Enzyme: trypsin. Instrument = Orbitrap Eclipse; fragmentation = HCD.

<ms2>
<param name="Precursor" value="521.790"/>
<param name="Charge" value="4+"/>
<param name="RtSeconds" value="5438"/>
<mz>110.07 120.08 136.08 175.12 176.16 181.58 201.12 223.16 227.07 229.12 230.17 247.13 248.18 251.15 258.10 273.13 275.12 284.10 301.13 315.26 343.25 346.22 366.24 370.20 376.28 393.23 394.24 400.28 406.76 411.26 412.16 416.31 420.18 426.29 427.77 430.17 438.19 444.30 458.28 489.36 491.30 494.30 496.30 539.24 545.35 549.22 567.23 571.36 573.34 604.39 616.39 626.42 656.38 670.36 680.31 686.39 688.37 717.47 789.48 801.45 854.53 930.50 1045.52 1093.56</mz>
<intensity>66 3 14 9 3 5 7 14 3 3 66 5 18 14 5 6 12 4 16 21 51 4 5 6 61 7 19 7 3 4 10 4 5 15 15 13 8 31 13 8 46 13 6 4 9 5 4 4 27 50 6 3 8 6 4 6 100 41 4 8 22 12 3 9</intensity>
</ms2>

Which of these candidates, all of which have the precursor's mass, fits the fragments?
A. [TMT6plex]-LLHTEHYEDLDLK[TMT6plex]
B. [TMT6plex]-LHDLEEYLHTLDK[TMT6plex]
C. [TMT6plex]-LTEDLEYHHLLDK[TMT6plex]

It is C, [TMT6plex]-LTEDLEYHHLLDK[TMT6plex]. b and y ions matched to peaks: 5 for A, 4 for B and 14 for C.

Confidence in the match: confident, 99%
Peaks accounted for: 376.28 [y1], 491.30 [y2], 604.39 [y3], 717.47 [y4], 854.53 [y5], 427.77 [y5(2+)], 496.30 [y6(2+)], 343.25 [b1], 444.30 [b2], 573.34 [b3], 688.37 [b4], 801.45 [b5], 930.50 [b6], 1093.56 [b7], 426.29 [b2-H2O], 670.36 [b4-H2O], 315.26 [a1], 416.31 [a2], 545.35 [a3], 201.12 [int(DL-CO)], 223.16 [int(HL-CO)], 229.12 [int(DL)], 247.13 [int(HH-CO)], 251.15 [int(HL)], 273.13 [int(YH-CO)], 275.12 [int(HH)], 301.13 [int(YH)], 412.16 [int(EYH-H2O)], 430.17 [int(EYH)], 438.19 [int(YHH)], 567.23 [int(EYHH)], 110.07 [immonium H], 136.08 [immonium Y], 230.17 [tag ion]